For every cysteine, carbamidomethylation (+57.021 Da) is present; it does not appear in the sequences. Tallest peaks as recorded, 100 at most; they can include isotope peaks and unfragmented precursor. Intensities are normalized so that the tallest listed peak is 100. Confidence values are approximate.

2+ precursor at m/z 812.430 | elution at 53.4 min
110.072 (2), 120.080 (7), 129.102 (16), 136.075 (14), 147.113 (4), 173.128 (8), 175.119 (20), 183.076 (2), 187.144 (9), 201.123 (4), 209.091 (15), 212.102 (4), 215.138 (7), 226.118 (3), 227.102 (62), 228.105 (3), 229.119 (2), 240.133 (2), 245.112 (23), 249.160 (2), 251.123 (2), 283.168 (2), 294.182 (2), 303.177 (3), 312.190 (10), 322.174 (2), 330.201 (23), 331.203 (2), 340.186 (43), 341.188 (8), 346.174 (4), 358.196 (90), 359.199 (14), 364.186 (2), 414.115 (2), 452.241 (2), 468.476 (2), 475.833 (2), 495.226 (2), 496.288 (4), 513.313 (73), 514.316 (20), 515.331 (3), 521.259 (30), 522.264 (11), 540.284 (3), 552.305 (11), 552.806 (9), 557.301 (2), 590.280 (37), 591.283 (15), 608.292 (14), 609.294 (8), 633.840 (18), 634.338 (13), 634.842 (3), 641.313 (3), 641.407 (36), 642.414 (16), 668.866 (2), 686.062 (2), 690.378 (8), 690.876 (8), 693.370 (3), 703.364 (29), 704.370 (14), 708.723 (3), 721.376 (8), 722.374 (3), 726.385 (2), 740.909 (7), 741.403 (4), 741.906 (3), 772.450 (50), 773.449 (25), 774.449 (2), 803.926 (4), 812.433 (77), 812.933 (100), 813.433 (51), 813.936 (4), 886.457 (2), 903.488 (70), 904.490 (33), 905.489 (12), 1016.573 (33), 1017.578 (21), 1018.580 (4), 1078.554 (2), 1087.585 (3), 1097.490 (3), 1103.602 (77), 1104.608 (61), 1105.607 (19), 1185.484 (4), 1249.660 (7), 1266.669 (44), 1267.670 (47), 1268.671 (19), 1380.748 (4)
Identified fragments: Imm-Y = 136.075 | internal SL-CO = 173.128 | y1 = 175.119 | internal TL-CO = 187.144 | internal SL = 201.123 | internal TL = 215.138 | b2-H2O = 227.102 | b2-H2O 13C = 228.105 | b2 = 245.112 | y2 = 303.177 | a3 = 330.201 | a3 13C = 331.203 | b3-H2O = 340.186 | b3-H2O 13C = 341.188 | internal LYS-H2O = 346.174 | b3 = 358.196 | b3 13C = 359.199 | internal LYS = 364.186 | internal YSLM = 495.226 | y4-NH3 = 496.288 | y4 = 513.313 | y4 13C = 514.316 | b4 = 521.259 | b4 13C = 522.264 | y9 2+ = 552.305 | y9 2+ 13C = 552.806 | b5-H2O = 590.280 | b5-H2O 13C = 591.283 | b5 = 608.292 | b5 13C = 609.294 | y10 2+ = 633.840 | y10 2+ 13C = 634.338 | y10 2+ 13C2 = 634.842 | y5 = 641.407 | y5 13C = 642.414 | y11 2+ = 690.378 | y11 2+ 13C = 690.876 | b6-H2O = 703.364 | b6-H2O 13C = 704.370 | b6 = 721.376 | b6 13C = 722.374 | y12 2+ = 740.909 | y6 = 772.450 | y6 13C = 773.449 | y6 13C2 = 774.449 | precursor-NH3 2+ = 803.926 | precursor 2+ = 812.433 | precursor 2+ 13C = 812.933 | precursor 2+ 13C2 = 813.433 | precursor 2+ 13C3 = 813.936 | y7-NH3 = 886.457 | y7 = 903.488 | y7 13C = 904.490 | y7 13C2 = 905.489 | y8 = 1016.573 | y8 13C = 1017.578 | y8 13C2 = 1018.580 | y9 = 1103.602 | y9 13C = 1104.608 | y9 13C2 = 1105.607 | y10 = 1266.669 | y10 13C = 1267.670 | y10 13C2 = 1268.671
Plausible peptides:
1. [Acetyl]-TTLYSLMMKPIQR 0.99
Modifications: acetylation on the N-terminus
Calculated mass: 1622.8524 Da
Share of listed intensity explained: 92%
Cleavages seen: 11 of 12
Source protein: Rho guanine nucleotide exchange factor 10 (ARHGEF10, O15013)
Protein positions: 554-566
Taxon: Homo sapiens
Residues the ladder does not order: P10-I11

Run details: Organism of origin: Homo sapiens. Proteins were cut into peptides with trypsin. For these spectra the fragmentation method was HCD.